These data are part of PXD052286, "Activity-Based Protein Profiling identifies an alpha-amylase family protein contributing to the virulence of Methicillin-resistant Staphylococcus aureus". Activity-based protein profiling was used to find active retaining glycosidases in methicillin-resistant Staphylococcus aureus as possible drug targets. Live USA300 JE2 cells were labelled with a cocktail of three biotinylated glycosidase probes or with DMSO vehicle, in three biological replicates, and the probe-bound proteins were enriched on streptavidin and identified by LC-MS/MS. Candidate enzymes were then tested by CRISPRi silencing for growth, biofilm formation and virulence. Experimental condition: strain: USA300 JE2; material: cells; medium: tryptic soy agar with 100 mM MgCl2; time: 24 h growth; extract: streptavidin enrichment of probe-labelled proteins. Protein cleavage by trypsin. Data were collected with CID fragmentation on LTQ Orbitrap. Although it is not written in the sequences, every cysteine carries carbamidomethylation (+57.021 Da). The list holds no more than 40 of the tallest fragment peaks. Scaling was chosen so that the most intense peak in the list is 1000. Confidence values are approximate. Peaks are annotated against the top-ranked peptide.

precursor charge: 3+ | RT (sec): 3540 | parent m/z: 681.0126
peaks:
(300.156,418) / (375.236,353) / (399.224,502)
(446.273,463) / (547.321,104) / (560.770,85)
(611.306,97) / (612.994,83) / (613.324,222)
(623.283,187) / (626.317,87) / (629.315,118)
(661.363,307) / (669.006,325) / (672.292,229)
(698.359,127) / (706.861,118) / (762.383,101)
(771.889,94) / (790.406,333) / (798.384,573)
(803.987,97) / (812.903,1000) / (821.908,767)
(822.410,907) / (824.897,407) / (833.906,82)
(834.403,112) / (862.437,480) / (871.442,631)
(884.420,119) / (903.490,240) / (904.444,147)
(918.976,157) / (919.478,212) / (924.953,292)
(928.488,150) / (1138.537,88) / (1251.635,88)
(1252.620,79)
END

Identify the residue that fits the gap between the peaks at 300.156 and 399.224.
Gap 99.068: valine (V), residue mass 99.068.

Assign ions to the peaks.
300.16 → b3
375.24 → y3
399.22 → b4
446.27 → y4
547.32 → y5
611.31 → b6-H2O
629.32 → b6
661.36 → y6
706.86 → y12++
762.38 → y13-H2O++
790.41 → y7
812.90 → y14-H2O++
821.91 → y14++
822.41 → y14++ M+1
862.44 → y15-H2O++
871.44 → y15++
903.49 → y8
904.44 → b8
918.98 → y16-H2O++
919.48 → y16-NH3++
1138.54 → b10
1251.64 → b11

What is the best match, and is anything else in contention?
DALVTEFQSFLENTATVR
How sure: 99%
Other candidates: none in contention